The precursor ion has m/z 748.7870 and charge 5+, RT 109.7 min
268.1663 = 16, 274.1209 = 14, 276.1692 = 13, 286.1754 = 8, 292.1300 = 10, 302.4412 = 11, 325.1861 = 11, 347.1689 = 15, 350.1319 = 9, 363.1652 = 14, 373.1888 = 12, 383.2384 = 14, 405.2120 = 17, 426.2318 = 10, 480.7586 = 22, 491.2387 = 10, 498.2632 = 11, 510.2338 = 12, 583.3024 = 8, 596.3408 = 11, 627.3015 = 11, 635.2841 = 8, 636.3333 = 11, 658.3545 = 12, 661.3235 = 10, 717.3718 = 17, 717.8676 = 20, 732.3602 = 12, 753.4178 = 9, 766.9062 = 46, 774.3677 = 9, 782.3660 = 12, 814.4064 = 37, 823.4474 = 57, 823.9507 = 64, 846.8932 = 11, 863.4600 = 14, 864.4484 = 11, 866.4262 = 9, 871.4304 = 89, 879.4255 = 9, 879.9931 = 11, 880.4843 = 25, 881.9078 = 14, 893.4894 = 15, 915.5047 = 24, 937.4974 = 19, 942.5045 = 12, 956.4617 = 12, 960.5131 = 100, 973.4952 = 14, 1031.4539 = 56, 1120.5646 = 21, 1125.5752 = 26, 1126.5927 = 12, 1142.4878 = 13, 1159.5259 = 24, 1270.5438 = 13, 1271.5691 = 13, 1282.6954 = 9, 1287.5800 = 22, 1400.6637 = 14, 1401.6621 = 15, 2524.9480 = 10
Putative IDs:
#1 FKDLGEENFK(+42.01)ALVLIAFAQYLQQC(+57.02)PFEDHVK	very low
#2 FK(+42.01)DLGEENFKALVLIAFAQYLQQC(+57.02)PFEDHVK	very low
Observed mass: 3738.899 Da
Peak annotations for the first candidate: y7 871.43 | b14++ 823.95 | y8 1031.45 | b15++ 880.48 | y9 1159.53 | y10 1287.58 | b12++ 717.87 | int QYL 405.21 | y11 13C 1401.66 | int FAQ 347.17 | y14++ 881.91 | int AQY 363.17 | y3 383.24 | y11 1400.66 | b2 276.17 | y9-NH3 1142.49 | y10-NH3 1270.54 | b3-H2O 373.19 | y12++ 782.37 | int FAQY 510.23 | y5 627.30 | y4 498.26 | b11++ 661.32 | y6 774.37 | b22-NH3++ 1282.70 | y10-H2O++ 635.28

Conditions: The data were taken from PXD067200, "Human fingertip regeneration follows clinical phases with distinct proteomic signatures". Source organism: Homo sapiens. The sample: material: wound fluid; clinical group: fingertip amputation wound; treatment: silicone finger cap. Digestion of the proteins employed trypsin. The data come from Q Exactive HF.